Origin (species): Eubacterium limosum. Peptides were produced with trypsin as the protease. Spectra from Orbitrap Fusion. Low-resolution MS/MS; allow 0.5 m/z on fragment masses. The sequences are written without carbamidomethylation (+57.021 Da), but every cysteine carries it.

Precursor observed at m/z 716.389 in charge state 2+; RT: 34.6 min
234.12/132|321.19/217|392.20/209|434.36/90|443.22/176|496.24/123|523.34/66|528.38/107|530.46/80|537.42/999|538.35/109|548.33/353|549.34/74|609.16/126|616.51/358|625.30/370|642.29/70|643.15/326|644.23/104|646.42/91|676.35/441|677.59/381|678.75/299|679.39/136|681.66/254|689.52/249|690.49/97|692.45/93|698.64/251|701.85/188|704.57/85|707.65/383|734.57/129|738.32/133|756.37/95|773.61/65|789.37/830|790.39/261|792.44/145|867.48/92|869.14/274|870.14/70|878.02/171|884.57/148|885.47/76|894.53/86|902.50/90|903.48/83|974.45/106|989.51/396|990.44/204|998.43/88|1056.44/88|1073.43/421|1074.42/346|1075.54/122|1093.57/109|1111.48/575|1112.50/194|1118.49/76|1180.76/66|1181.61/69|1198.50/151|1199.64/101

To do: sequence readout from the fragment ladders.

The precursor sits at m/z 716.389 with charge 2+, so the neutral mass is 1430.763 Da.

The y ions, taken from the C-terminus, build up from water plus a proton (19.018):
y2 234.12: +215.10 = a mass that would fit K/Q + S, or N + T
y3 321.19: +87.07 = S
y4 434.36: +113.17 = L/I
y5 548.33: +113.97 = N
y6 676.35: +128.02 = K/Q
y7 789.37: +113.02 = L/I
y8 902.50: +113.13 = L/I
y9 989.51: +87.01 = S
y10 1118.49: +128.98 = E
Beyond the last y ion, up to the whole peptide (MH+): 313.28 = a stretch that the mass alone does not identify

Take a proton (1.007) as the start and read the b series from the N-terminus:
b 443.22: +442.21 = a stretch that the mass alone does not identify
b 756.37: +313.15 = a stretch that the mass alone does not identify
b 998.43: +242.06 = a mass that would fit E + L/I, or K/Q + N
b 1111.48: +113.05 = L/I
b 1198.50: +87.02 = S
From: last b ion; to: whole peptide (MH+ - H2O); difference: 215.26 = a mass that would fit K/Q + S, or N + T

The steps fix {313.28}ESLL(K/Q)NLS{215.10}, where a mass stands for residues that they leave open. I and L are not distinguished.

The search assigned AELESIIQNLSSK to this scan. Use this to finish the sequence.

AEL weighs 313.164, for the gap of 313.28.
SK weighs 215.127, for the gap of 215.10.
Total: 1430.762 Da calculated, 1430.763 Da from the precursor.

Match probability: 99%
Fragment matches: {"y2": 234.12, "y3": 321.19, "y4": 434.36, "b4": 443.22, "y5": 548.33, "y5 13C": 549.34, "y11^2": 616.51, "b6-18": 625.30, "y6": 676.35, "parent-18^2": 707.65, "b7-18": 738.32, "b7": 756.37, "y7": 789.37, "y7 13C": 790.39, "b8-17": 867.48, "b8 or y8-18": 884.57, "y8": 902.50, "y9": 989.51, "y9 13C": 990.44, "b9": 998.43, "b10-18": 1093.57, "b10": 1111.48, "b10 13C": 1112.50, "y10": 1118.49, "b11-18": 1180.76, "b11-17": 1181.61, "b11": 1198.50, "b11 13C": 1199.64}